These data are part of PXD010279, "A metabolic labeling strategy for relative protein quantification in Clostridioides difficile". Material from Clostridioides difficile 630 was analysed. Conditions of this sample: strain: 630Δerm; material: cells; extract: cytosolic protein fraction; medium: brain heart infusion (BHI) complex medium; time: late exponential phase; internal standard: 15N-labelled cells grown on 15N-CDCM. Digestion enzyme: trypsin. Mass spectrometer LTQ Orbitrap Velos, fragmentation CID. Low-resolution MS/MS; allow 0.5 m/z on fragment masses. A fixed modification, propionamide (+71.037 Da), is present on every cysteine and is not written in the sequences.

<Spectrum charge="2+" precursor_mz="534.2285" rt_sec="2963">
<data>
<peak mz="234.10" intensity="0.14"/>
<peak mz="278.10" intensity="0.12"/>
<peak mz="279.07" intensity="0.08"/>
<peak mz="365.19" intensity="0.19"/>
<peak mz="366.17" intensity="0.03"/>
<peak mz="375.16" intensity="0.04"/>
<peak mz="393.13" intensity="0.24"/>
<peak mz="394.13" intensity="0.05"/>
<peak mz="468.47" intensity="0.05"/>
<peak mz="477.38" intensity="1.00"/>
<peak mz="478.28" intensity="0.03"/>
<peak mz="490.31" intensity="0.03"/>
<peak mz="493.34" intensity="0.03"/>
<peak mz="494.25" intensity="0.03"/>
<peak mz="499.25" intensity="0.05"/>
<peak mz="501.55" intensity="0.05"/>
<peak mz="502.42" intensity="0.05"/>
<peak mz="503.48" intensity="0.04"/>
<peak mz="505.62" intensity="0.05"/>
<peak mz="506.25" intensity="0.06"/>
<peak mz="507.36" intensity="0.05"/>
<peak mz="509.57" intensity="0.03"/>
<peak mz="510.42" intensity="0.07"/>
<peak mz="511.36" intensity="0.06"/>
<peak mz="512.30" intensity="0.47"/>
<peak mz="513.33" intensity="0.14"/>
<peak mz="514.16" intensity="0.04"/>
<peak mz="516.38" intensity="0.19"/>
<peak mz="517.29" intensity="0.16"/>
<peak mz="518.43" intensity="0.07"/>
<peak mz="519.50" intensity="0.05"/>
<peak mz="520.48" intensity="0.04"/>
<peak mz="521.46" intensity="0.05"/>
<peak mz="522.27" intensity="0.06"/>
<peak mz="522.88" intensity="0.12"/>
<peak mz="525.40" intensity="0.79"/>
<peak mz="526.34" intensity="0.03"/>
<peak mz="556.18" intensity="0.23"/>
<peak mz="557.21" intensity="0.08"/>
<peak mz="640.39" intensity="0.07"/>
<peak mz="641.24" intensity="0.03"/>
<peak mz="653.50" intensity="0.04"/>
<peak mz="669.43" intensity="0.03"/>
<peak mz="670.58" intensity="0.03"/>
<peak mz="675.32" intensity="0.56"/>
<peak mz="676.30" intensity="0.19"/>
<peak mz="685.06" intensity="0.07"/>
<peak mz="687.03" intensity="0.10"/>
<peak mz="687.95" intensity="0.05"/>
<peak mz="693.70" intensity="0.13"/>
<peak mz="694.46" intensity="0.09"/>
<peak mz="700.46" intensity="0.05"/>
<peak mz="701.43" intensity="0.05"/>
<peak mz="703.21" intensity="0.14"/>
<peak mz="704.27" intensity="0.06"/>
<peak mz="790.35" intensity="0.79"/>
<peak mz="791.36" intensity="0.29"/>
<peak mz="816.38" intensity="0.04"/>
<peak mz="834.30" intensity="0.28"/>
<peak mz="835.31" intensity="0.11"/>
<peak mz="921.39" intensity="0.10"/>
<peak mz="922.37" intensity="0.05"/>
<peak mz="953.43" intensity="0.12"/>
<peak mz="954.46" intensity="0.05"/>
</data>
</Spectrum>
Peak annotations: y2 +SK at 234.10, y3 +M at 365.19, y4 +F at 512.30, y5 +Y at 675.32, y6 +D at 790.35, y7 +Y at 953.43, y7(2+) at 477.38, b3 +GGY at 278.10, b4 +D at 393.13, b5 +Y at 556.18, b6 +F at 703.21, b7 +M at 834.30, b8 +S at 921.39, y4-18 at 494.25, b4-18 at 375.16, b7-18 at 816.38, p-18(2+) at 525.40, y3 iso1 at 366.17, b4 iso1 at 394.13, y4 iso1 at 513.33, b5 iso1 at 557.21, y5 iso1 at 676.30, b6 iso1 at 704.27, y6 iso1 at 791.36, b7 iso1 at 835.31, b8 iso1 at 922.37, y7 iso1 at 954.46
Hits:
* GGYDYFMSK - 99%
Molecular formula: C49H66N10O15S
Calculated monoisotopic mass: 1066.4430 Da
Error: -0.5 ppm
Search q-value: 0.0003
Protein match: Glutamine--fructose-6-phosphate aminotransferase [isomerizing] (glmS, Q18CK9)
Location: 248-256
Precursor neutral mass: 1066.442 Da